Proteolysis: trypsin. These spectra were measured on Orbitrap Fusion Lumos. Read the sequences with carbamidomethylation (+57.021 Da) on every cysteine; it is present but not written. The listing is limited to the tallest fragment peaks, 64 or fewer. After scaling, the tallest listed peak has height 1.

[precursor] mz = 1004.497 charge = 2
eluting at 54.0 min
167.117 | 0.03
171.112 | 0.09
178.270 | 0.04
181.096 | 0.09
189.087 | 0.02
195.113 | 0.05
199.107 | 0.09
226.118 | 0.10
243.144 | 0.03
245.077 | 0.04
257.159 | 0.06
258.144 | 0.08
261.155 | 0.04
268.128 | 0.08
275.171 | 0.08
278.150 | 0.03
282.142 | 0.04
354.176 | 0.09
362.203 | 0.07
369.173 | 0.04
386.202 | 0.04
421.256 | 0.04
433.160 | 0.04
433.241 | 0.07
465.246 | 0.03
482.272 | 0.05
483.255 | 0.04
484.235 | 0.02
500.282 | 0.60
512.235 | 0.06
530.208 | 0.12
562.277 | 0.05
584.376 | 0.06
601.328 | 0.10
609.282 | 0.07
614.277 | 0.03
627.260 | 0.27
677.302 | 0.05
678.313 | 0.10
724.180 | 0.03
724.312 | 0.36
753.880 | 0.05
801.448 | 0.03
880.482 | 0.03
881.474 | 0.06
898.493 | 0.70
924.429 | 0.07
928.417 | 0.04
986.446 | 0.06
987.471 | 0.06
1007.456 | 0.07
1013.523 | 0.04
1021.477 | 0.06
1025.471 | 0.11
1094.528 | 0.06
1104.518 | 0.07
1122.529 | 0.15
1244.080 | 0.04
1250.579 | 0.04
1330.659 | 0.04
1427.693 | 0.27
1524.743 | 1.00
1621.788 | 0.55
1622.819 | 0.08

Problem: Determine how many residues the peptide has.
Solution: Length: 19 residues.

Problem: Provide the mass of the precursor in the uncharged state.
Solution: Computed: 2006.979 Da. Method: (m/z − 1.00728) × 2.

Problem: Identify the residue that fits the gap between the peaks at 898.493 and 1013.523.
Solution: A gap of 115.030 fits aspartate (D), residue mass 115.027.

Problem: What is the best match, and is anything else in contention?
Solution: STPTPPPSTEDPSLTPQQK
Match confidence: 99%

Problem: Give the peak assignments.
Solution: 1524.743 (y14) | 898.493 (y8) | 500.282 (y4) | 1621.788 (y15) | 1427.693 (y13) | 627.260 (internal-PPSTED) | 530.208 (internal-PSTED) | 226.118 (internal-PQ) | 601.328 (y5) | 171.112 (internal-TP-CO) | 199.107 (internal-TP) | 354.176 (internal-PQQ) | 181.096 (internal-TP-H2O) | 268.128 (b3-H2O) | 258.144 (a3) | 275.171 (y2) | 609.282 (internal-PPPSTE) | 881.474 (y8-NH3) | 257.159 (y2-H2O) | 512.235 (internal-PPSTE) | 195.113 (internal-PP) | 482.272 (y4-H2O) | 753.880 (y14-H2O++) | 1013.523 (y9) | 1330.659 (y12) | 369.173 (b4-H2O) | 245.077 (internal-ED) | 483.255 (y4-NH3) | 282.142 (internal-PPS) | 386.202 (y3-NH3) | 801.448 (y7) | 167.117 (internal-PP-CO) | 880.482 (y8-H2O) | 484.235 (b5) | 189.087 (b2)

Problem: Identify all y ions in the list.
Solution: y2, y4, y5, y7, y8, y9, y12, y13, y14 and y15.

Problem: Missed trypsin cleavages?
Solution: Zero.